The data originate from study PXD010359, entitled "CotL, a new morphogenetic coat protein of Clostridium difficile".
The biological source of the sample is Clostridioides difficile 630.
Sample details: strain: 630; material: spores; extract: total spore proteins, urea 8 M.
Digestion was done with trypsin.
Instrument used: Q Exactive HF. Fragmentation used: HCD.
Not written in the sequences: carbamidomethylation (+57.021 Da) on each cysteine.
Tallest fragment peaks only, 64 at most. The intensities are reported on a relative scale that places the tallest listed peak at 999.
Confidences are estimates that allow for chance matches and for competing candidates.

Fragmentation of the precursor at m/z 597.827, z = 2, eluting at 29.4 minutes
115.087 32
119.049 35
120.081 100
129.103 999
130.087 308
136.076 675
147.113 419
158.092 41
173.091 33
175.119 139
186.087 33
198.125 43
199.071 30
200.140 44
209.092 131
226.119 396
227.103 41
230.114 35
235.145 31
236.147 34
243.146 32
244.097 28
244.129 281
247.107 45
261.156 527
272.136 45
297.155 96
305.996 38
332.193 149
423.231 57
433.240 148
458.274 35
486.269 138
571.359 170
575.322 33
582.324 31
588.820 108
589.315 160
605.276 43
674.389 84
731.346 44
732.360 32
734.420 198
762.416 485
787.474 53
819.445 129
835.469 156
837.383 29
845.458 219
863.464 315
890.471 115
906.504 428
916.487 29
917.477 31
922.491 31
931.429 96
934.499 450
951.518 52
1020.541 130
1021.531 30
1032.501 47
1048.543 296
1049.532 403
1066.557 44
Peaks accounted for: 147.113 y1, 261.156 y2, 332.193 y3, 433.240 y4, 272.136 b2, 486.269 b4, 762.416 b6, 863.464 b7, 934.499 b8, 1048.543 b9, 129.103 y1-H2O, 130.087 y1-NH3, 243.146 y2-H2O, 244.129 y2-NH3, 1020.541 y9-H2O, 582.324 b5-NH3, 845.458 b7-H2O, 423.231 b7-H2O++, 916.487 b8-H2O, 917.477 b8-NH3, 458.274 a4, 734.420 a6, 835.469 a7, 906.504 a8, 588.820 p-H2O++, 589.315 p-NH3++, 158.092 internal-AN-CO, 173.091 internal-TA, 186.087 internal-AN, 136.076 imm Y
First choice: RDTLLYTANK
Certainty: 0.99
Theoretical neutral mass: 1193.6404 Da; Explained intensity: 72%; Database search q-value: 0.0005; Order taken from the database: R1-D2, T3-L4, L5-Y6